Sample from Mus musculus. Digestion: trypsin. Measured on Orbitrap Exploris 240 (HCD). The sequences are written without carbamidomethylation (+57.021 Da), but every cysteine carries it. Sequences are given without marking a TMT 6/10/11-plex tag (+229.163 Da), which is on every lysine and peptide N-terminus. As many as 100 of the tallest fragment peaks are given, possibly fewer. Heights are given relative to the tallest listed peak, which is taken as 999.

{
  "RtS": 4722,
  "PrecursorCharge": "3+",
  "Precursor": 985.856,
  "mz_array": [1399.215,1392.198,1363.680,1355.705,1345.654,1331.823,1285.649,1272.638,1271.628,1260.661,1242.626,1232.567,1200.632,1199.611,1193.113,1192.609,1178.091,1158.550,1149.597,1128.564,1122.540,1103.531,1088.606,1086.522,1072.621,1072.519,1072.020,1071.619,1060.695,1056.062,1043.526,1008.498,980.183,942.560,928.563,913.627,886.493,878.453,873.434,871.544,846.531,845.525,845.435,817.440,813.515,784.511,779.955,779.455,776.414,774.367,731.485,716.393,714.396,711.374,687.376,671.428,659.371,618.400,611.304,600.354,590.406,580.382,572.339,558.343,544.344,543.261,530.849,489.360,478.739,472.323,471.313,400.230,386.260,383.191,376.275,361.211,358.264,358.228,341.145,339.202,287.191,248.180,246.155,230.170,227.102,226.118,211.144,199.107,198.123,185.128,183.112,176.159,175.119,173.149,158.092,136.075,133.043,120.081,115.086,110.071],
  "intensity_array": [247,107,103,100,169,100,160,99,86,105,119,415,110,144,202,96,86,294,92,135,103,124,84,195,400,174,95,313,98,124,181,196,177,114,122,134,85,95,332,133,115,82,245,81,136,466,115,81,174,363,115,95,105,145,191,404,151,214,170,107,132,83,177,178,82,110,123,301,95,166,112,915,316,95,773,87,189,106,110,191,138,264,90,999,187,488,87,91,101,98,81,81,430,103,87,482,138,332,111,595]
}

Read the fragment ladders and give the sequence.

The 3+ precursor ion, m/z 985.856, has neutral mass 2954.546 Da.

The y ladder begins at 19.018 (water plus a proton) and is read from the C-terminus:
y1 175.119: +156.101 = R
y2 246.155: +71.036 = A
y4 472.323: +226.168 = a gap consistent with L/I + L/I
y? 813.515: +341.192 = a gap (residues unknown)
y? 942.560: +129.045 = E
MH+ minus the last y ion: 2012.99 = a gap (residues unknown)

The b ions, taken from the N-terminus, build up from a proton (1.007):
b1 287.191: +286.184 = G with the terminal +229.16
b2 386.260: +99.069 = V
b3 572.339: +186.079 = W
b4 659.371: +87.032 = S
b5 716.393: +57.022 = G
b6 845.435: +129.042 = E
b7 1008.498: +163.063 = Y
b8 1122.540: +114.042 = N

The complement of y 942.560 lies 891.46 from b 1122.540: a gap (residues unknown)

So far the sequence reads GVWSGEYN<891.46>E<341.192><226.168>AR, with masses in place of the unread parts.

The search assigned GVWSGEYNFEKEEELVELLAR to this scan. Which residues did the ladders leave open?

FEK(tmt)EE weighs 891.454, for the gap of 891.46.
LVE weighs 341.195, for the gap of 341.192.
LL weighs 226.168, for the gap of 226.168.
Peptide mass: 2954.543 Da (calculated).

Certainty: firm
Peak assignments: imm. F 120.081, imm. Y 136.075, y1-NH3 158.092, y1 175.119, intact tag 230.170, y2 246.155, b1 287.191, a2 358.264, b2 386.260, y4 472.323, a3 544.344, b3 572.339, b4 659.371, b5 716.393, y11++ 779.455, y11++ 13C 779.955, y7 813.515, a6 817.440, b6 845.435, b11++ 878.453, y8 942.560, precursor-NH3+++ 980.183, b7 1008.498, y15++ 1056.062, b14++ 1072.020, b14++ 13C 1072.519, b8 1122.540, b15++ 1128.564, b16++ 1178.091, y18++ 1192.609, y18++ 13C 1193.113, b17++ 1242.626, y19++ 1285.649, b19++ 1355.705
Likely co-fragmented peptide: QLSLISGCGNLAEAVEGAVHIQECVPENLELK, charge 4, m/z 984.77; its peaks: y1 376.275, b2 471.313, y2 489.360, b3 558.343, y3 618.400, b4 671.428, y4 731.485, b5 784.511, y5 845.525, b6 871.544, b7 928.563, y7 1071.619